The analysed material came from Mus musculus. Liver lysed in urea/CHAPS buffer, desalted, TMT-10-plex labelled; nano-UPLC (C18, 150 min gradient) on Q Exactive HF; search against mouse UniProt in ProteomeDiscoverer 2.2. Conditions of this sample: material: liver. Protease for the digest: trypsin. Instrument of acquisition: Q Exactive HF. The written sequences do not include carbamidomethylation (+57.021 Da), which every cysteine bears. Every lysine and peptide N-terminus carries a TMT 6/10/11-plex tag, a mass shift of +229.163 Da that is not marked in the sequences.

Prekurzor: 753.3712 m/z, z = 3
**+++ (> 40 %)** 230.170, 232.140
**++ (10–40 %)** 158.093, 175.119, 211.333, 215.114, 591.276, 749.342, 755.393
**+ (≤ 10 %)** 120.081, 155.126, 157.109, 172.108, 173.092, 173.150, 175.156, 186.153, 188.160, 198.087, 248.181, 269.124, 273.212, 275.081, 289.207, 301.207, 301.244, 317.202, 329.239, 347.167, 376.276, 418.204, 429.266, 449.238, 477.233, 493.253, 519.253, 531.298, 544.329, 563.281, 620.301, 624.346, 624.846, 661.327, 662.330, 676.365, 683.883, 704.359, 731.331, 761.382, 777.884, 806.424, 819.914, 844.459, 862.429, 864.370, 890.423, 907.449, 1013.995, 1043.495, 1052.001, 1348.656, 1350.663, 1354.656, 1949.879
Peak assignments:
175.119 y1 +R
232.140 y2 +G
347.167 y3 +D
418.204 y4 +A
519.253 y5 +T
620.301 y6 +T
749.342 y7 +E
864.370 y8 +D
777.884 y12++
317.202 b1 +S
477.233 b2 +C
591.276 b3 +N
704.359 b4 +L
761.382 b5 +G
890.423 b6 +E
624.346 b7++ +K
755.393 b9++ +FD
819.914 b10++ +E
1013.995 b14++
157.109 y1-H2O
158.093 y1-NH3
215.114 y2-NH3
731.331 y7-H2O
289.207 a1
449.238 a2
563.281 a3
676.365 a4
862.429 a6
173.092 internal TA
275.081 internal CN
544.329 internal GEK
120.081 Imm-F
230.170 whole tag
624.846 b7++ isotope
Call: SCNLGEKFDETTADGR
Estimated probability: 0.90
Modified residues: only the fixed ones | Chemical formula: C88[13C]8H154N24[15N]2O34S | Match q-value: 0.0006 | Protein: Fatty acid-binding protein 5 (Fabp5, Q05816) | Position in protein: 66-81 | Protein's organism: Mus musculus | Observed mass: 2257.092 Da | Order not fixed by the main ion series: none